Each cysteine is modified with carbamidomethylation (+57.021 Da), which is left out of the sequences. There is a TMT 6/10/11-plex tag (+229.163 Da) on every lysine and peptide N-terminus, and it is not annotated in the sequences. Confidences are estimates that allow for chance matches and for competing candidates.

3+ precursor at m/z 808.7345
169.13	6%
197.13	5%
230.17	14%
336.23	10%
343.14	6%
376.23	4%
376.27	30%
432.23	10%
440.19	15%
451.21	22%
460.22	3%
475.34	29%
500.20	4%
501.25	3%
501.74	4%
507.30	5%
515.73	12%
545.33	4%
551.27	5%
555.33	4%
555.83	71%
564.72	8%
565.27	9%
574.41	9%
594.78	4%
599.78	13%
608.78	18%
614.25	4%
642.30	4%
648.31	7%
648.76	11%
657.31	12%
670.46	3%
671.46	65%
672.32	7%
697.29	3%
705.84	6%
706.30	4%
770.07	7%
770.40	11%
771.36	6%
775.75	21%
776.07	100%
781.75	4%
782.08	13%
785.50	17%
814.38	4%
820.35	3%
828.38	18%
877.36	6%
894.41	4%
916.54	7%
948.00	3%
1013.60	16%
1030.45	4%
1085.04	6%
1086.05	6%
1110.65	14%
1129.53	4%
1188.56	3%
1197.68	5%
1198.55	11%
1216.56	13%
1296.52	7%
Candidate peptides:
  SDS[Phospho]REDEVSPPMNPVVK (0.95)
Modifications: phosphorylation on S3
Elemental formula: C94[13C]8H169N24[15N]2O37PS
Error: +0.3 ppm
Bond coverage: 12 of 16
Precursor neutral mass: 2423.182 Da
Order not shown by the fragments: S1-D2, S3-D6
Ions assigned:
precursor-H3PO4^3 776.07
y_8^2 555.83
y_4 671.46
y_1 376.27
y_2 475.34
b_6-H3PO4^2 451.21
b_13-H3PO4^2 828.38
b_9-H3PO4^2 608.78
y_5 785.50
y_7 1013.60
int PPMN 440.19
y_8 1110.65
whole tag 230.17
b_9-H3PO4 1216.56
b_7-H3PO4^2 515.73
b_10-H3PO4^2 657.31
b_9-H2O^2 648.76
b_2 432.23
y_4^2 336.23
y_3 574.41
b_8-H3PO4^2 565.27
b_7^2 564.72
y_6 916.54
b_9-H2O 1296.52
b_13^2 877.36
b_12-H3PO4^2 771.36
b_11-H3PO4^2 705.84
int PV-CO 169.13
int PMN 343.14
y_7^2 507.30
y_9 1197.68
int PV 197.13
b_8^2 614.25
b_8-H3PO4 1129.53
b_6^2 500.20
b_10^2 706.30
b_7-H3PO4 1030.45
y_15-H3PO4^2 948.00
b_3-H3PO4 501.25
b_10-H2O^2 697.29

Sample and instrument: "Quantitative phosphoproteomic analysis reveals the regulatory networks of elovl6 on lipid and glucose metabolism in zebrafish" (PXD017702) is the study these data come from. The sample material stems from Danio rerio. The sample: material: liver; extract: IMAC phosphopeptide enrichment; tmt mix: wild type and elovl6 knockout livers. The peptides come from proteins digested with trypsin. Instrument: Q Exactive Plus; fragmentation: HCD.